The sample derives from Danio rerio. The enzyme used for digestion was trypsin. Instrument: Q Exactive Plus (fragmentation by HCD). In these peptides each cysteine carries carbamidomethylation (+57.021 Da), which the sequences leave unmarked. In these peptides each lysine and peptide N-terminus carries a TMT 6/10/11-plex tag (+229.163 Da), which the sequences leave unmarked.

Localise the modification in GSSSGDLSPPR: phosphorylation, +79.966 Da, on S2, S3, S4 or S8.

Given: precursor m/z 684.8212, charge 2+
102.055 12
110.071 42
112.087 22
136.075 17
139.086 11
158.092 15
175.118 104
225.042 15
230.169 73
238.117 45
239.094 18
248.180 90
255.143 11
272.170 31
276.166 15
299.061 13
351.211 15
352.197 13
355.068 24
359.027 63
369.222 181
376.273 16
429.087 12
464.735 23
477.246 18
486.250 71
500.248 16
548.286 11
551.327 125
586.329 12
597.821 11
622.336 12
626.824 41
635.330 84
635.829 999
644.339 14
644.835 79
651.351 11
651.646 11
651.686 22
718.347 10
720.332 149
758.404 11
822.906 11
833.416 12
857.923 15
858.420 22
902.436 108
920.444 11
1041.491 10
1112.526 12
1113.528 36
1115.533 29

Fits S8, not S4: b4+ at 548.286, b6+ at 720.332 and b7+ at 833.416. S8 fits b4+ at 548.286, b6+ at 720.332 and b7+ at 833.416; the alternative, S3, fails to. Take b4+ at 548.286, b6+ at 720.332 and b7+ at 833.416: this evidence fits S8 and not S2. GSSSGDLS(ph)PPR, with S8 as the site.

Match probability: 99%
Annotation:
* 175.118 = y1+
* 272.170 = y2+
* 369.222 = y3+
* 548.286 = b4+
* 720.332 = b6+
* 833.416 = b7+
* 158.092 = y1-NH3+
* 255.143 = y2-NH3+
* 351.211 = y3-H2O+
* 352.197 = y3-NH3+
* 551.327 = y5-H3PO4+
* 276.166 = y5-H3PO4++
* 902.436 = b8-H3PO4+
* 635.829 = parent-H3PO4++
* 112.087 = immonium R-NH3
* 230.169 = cleaved tag